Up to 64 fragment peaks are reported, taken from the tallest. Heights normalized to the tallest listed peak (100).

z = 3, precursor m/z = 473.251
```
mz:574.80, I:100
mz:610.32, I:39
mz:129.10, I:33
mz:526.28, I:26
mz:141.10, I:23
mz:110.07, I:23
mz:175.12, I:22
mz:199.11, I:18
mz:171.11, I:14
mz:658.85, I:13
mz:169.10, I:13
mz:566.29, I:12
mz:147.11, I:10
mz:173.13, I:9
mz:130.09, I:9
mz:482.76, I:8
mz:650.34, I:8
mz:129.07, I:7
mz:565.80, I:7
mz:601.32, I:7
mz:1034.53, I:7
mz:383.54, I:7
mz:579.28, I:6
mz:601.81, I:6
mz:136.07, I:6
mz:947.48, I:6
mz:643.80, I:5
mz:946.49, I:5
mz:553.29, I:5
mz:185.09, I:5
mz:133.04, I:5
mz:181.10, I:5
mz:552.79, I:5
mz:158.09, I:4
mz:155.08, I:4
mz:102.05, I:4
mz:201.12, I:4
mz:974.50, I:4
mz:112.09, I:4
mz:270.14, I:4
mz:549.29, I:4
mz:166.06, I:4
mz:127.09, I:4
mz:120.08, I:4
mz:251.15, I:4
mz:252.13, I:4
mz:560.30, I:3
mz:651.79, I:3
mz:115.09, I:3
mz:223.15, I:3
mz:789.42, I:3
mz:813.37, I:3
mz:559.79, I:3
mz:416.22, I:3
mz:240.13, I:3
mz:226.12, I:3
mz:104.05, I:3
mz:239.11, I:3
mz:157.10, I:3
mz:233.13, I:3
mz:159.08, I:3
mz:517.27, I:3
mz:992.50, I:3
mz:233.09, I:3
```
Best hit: TPAPSSARTSTSVR (very high)
Modifications: none
Molecular formula: C57H100N20O22
Explained intensity: 64%
Bonds covered: 8 of 13
Order taken from the database: S6-R8, S10-V13
Marked peaks: 574.80 y11 2+, 610.32 y12 2+, 526.28 y10 2+, 141.10 int PA-CO, 175.12 y1, 199.11 b2, 171.11 a2, 658.85 y13 2+, 169.10 int PA, 566.29 y11-NH3 2+, 482.76 y9 2+, 650.34 y6, 565.80 y11-H2O 2+, 1034.53 y10-NH3, 383.54 y11 3+, 601.81 y12-NH3 2+, 947.48 y9-NH3, 185.09 int PS, 181.10 b2-H2O, 158.09 y1-NH3, 112.09 immonium R-NH3, 270.14 b3, 549.29 y5, 252.13 b3-H2O, 789.42 y7-NH3, 157.10 int PS-CO, 159.08 int SA, 517.27 y10-H2O 2+

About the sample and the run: Sample details: run type: standard. The method of fragmentation was HCD. Material: synthetic peptides.